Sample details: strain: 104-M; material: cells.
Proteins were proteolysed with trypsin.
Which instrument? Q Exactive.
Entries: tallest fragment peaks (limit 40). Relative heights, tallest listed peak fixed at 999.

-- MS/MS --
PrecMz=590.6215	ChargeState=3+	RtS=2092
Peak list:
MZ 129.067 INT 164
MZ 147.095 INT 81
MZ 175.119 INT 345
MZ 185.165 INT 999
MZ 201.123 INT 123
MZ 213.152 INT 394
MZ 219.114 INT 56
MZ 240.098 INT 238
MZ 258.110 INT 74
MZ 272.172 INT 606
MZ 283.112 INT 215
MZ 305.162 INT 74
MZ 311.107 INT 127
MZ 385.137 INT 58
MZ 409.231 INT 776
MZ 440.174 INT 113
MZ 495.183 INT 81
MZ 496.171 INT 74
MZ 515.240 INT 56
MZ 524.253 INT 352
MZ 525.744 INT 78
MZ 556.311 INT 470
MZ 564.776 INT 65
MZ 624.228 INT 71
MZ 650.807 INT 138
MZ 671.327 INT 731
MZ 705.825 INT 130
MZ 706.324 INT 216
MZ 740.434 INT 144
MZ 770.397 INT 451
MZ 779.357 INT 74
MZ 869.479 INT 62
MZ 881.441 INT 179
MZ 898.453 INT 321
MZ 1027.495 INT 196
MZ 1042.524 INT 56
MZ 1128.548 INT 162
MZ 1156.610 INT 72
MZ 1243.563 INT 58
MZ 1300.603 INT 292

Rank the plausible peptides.
IVEQGDTEQVFDHPR, 99%

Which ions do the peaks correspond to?
175.119 = y1, 185.165 = a2, 240.098 = int(EQ-H2O), 258.110 = int(EQ), 272.172 = y2, 409.231 = y3, 524.253 = y4, 564.776 = y9^2, 650.807 = y11^2, 671.327 = y5, 705.825 = y12-H2O^2, 706.324 = y12-NH3^2, 770.397 = y6, 779.357 = y13^2, 898.453 = y7, 1027.495 = y8, 1128.548 = y9, 1243.563 = y10, 1300.603 = y11

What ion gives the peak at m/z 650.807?
The peak at m/z 650.807 is y11^2: the last 11 residues (GDTEQVFDHPR), charge 2+.